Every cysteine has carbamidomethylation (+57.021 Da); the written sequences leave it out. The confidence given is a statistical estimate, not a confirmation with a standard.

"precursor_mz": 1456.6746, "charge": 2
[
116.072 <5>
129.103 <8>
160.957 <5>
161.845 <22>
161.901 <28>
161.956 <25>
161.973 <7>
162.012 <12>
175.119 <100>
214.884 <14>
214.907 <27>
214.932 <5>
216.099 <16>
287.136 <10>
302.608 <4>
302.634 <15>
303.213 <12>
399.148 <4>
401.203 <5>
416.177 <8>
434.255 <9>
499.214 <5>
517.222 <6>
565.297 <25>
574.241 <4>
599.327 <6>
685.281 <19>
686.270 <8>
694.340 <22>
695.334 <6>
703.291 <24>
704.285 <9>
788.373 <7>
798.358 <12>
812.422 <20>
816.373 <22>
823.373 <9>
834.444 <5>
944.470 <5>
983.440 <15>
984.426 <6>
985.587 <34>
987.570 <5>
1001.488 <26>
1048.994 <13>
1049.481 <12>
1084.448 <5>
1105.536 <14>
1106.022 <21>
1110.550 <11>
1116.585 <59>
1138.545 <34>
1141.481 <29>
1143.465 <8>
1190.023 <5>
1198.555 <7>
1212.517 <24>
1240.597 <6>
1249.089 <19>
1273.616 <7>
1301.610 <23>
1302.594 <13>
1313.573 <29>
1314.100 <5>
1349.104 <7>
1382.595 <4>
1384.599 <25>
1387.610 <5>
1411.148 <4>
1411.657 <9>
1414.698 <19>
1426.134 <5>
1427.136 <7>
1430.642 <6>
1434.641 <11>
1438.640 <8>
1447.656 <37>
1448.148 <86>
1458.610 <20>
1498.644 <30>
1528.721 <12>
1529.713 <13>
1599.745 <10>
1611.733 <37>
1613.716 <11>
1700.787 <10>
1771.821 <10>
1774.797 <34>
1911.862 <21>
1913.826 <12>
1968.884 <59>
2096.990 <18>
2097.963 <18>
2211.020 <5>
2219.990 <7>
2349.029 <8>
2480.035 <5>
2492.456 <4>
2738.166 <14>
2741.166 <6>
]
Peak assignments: 175.119 y1; 303.213 y2; 434.255 y3; 565.297 y4; 694.340 y5; 823.373 y6; 1084.448 y8; 1141.481 y9; 1212.517 y10; 1313.573 y11; 1384.599 y12; 1498.644 y13; 1611.733 y14; 1774.797 y15; 1911.862 y16; 1968.884 y17; 2096.990 y18; 1048.994 y18++; 1105.536 y19++; 1198.555 y21++; 1249.089 y22++; 1349.104 y24++; 216.099 b2; 287.136 b3; 416.177 b4; 517.222 b5; 574.241 b6; 703.291 b7; 816.373 b8; 944.470 b9; 1001.488 b10; 1138.545 b11; 1301.610 b12; 1414.698 b13; 1528.721 b14; 399.148 b4-NH3; 499.214 b5-H2O; 685.281 b7-H2O; 686.270 b7-NH3; 798.358 b8-H2O; 788.373 a8; 1110.550 a11; 1273.616 a12; 1447.656 parent-H2O++; 1448.148 parent-NH3++; 401.203 internal-TGEI; 1529.713 b14 M+1
Potential peptides:
- SQAETGEIKGHYLNATAGTCEEMMKR (firm)
Mods: only the fixed ones
Molecular formula: C119H194N36O43S3
Intensity explained: 61%
Bonds covered: 23 of 25
Residues the ladder does not order: S1-Q2, T19-C20

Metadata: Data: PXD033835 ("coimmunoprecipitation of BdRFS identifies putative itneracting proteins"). Taxon: Brachypodium distachyon. Sample details: material: leaf; health: healthy; extract: co-immunoprecipitation eluate, in-gel trypsin digest. The peptides result from digestion with trypsin. Mass spectrometer: Q Exactive HF. Fragmentation method: HCD.